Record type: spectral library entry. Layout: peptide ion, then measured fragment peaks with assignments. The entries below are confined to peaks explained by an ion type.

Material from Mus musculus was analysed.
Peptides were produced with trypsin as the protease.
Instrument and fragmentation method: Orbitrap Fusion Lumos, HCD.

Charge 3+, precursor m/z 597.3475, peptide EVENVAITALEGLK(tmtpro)
102.055;7 a1
157.133;6 internal AI-CO
173.092;3 internal TA
185.128;4 internal AI
197.128;3 internal IT-H2O
201.124;12 a2
211.108;6 b2-H2O
215.139;5 internal IT
229.118;4 b2
243.134;7 internal LE
244.093;5 internal EN
268.166;5 internal AIT-H2O
282.706;3 y2^2
286.176;4 internal AIT
300.156;4 internal LEG
305.215;11 intact tag
340.151;3 b3-H2O
343.161;5 internal VEN
451.320;100 y1
454.194;5 b4-H2O
553.262;18 b5-H2O
564.405;22 y2
571.273;7 b5
621.426;53 y3
624.300;10 b6-H2O
625.286;5 b6-NH3
642.309;12 b6
732.460;8 y4-H2O
750.468;23 y4
755.398;4 b7
838.432;4 b8-H2O
839.419;3 b8-NH3
863.550;6 y5
909.471;3 b9-H2O
927.483;3 b9
Estimated probability: 99%